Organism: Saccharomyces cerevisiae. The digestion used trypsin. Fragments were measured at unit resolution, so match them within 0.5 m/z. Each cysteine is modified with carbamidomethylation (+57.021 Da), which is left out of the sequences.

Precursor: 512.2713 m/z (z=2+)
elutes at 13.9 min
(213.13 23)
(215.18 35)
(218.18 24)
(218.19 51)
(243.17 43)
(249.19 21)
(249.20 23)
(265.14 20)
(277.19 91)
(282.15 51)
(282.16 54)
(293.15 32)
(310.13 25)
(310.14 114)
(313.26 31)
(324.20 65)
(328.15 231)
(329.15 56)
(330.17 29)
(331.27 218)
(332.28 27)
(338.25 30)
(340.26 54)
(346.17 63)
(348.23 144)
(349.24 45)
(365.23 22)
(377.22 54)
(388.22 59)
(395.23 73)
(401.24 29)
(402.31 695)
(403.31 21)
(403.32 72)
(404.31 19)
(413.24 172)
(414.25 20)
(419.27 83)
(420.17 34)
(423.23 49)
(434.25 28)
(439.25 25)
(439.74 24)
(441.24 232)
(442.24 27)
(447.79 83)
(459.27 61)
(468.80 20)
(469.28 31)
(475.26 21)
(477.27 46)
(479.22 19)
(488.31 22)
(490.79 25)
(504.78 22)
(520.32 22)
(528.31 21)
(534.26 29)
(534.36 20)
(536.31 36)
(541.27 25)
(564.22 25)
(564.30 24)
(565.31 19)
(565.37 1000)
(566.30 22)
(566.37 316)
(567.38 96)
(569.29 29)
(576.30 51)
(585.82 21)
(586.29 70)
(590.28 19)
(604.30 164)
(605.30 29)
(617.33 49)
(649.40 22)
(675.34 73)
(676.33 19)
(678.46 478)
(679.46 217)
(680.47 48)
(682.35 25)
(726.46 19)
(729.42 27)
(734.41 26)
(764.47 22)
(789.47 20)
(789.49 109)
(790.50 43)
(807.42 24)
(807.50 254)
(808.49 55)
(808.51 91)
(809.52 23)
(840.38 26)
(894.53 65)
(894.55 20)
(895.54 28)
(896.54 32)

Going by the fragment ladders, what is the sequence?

The precursor has m/z 512.2713 and charge 2+, which gives a neutral mass of 1022.528 Da.

Start at 19.018 (water plus a proton) and follow the y series from the C-terminus:
y2 218.19: +199.17 = maybe A + K/Q; order not shown
y3 331.27: +113.08 = L/I
y4 402.31: +71.04 = A
y5 565.37: +163.06 = Y
y6 678.46: +113.09 = L/I
y7 807.50: +129.04 = E
y8 894.53: +87.03 = S
Remainder from the last y ion to MH+: 129.01 = E

b series, read from the N-terminus, starting from a proton (1.007):
b? 346.17: +345.16 = an unresolved gap
b? 459.27: +113.10 = L/I

From these steps alone: ESELYAL[199.17 Da]. Each L may be isoleucine.

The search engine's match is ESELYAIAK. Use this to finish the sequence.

AK weighs 199.132, for the gap of 199.17.
Total: 1022.528 Da calculated, 1022.528 Da from the precursor.

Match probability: 99%
Peaks accounted for:
218.19 y2
313.26 y3-H2O
328.15 b3-H2O
331.27 y3
346.17 b3
402.31 y4
403.31 y4 isotope
441.24 b4-H2O
442.24 b4-H2O isotope
447.79 y8 2+
459.27 b4
565.37 y5
566.30 y5 isotope
604.30 b5-H2O
605.30 b5-H2O isotope
675.34 b6-H2O
678.46 y6
679.46 y6 isotope
789.49 y7-H2O
807.50 y7
808.49 y7 isotope
894.53 y8